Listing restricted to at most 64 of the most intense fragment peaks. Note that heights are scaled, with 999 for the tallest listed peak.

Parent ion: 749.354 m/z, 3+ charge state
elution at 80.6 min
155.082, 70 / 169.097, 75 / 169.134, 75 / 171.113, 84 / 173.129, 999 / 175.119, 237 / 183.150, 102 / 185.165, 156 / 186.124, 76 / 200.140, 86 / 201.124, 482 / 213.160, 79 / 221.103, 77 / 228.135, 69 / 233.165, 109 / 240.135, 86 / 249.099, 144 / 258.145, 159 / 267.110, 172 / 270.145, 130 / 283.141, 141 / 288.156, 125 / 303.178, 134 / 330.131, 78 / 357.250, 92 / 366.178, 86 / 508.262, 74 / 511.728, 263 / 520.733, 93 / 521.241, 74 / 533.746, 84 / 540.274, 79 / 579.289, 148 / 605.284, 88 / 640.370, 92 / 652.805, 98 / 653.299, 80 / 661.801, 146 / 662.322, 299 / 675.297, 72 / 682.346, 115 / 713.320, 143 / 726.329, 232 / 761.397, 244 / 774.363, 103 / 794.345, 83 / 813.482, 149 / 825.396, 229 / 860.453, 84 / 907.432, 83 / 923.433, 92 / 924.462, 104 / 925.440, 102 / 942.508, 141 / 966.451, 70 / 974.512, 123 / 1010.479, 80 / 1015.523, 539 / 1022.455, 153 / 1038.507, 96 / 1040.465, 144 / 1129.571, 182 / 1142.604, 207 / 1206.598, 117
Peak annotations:
175.119	y1 +R
303.178	y2 +Q
579.289	y4 +FE
726.329	y5 +M(ox)
825.396	y6 +V
924.462	y7 +V
1038.507	y8 +N
1206.598	y10 +PA
267.110	b2 +EH
675.297	b5 +NFF
925.440	b7 +HL
1040.465	b8 +D
520.733	b8^2
661.801	b11^2 +PAN
761.397	y6-CH4SO
974.512	y8-CH4SO
1142.604	y10-CH4SO
249.099	b2-H2O
794.345	b6-H2O
907.432	b7-H2O
1022.455	b8-H2O
511.728	b8-H2O^2
652.805	b11-H2O^2
283.141	internal PAN
366.178	internal HLD
Peptide call: EHNFFHLDPANVVM(ox)FEQR, secure
Mods: oxidation on M14
Molecular formula: C101H144N28O29S
Bonds covered: 11 of 17
Source protein: UDP-N-acetylhexosamine pyrophosphorylase-like protein 1 (UAP1L1, Q3KQV9)
Protein's organism: Homo sapiens
Stretches of unproven order: E1-H2, N3-F5, H6-L7, P9-A10, F15-E16

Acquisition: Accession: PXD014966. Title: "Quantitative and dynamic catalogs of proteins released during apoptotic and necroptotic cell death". Sample organism: Homo sapiens. Sample conditions: time: 1 h; method: label-free. Enzymatic digestion was performed using trypsin. Fragmentation by HCD.